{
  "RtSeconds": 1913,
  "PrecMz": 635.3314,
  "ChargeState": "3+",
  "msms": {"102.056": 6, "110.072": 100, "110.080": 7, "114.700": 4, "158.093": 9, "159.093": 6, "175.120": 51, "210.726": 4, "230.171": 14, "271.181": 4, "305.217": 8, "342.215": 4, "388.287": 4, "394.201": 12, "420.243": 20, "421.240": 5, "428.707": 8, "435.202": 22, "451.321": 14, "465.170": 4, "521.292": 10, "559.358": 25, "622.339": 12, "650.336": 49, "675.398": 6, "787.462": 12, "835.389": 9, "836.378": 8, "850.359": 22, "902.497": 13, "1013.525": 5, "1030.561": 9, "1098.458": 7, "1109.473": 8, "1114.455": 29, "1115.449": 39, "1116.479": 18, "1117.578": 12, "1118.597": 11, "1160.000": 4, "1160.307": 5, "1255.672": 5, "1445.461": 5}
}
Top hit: [+304.2071]-DTEHSQDLDSALLR
Certainty: confident
Alternatives: nothing close
Mass error: +6.1 ppm
Taxon: Mus musculus
Order not fixed by the main ion series: D7-D9, S10-L13
Peaks accounted for:
  110.07 immonium H
  175.12 y1
  650.34 b3
  559.36 y5
  420.24 b1
  902.50 y8
  394.20 b4++
  622.34 a3
  521.29 b2
  158.09 y1-NH3
  1030.56 y9
  428.71 b5-H2O++
  305.22 tag ion
  102.06 immonium E
  1013.53 y9-NH3
  271.18 y2-NH3

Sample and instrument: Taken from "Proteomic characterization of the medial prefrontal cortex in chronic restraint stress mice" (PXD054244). Organism(s): Mus musculus. Conditions of this sample: material: medial prefrontal cortex. Digestion protease: trypsin. The measurements were made on Orbitrap Fusion Lumos.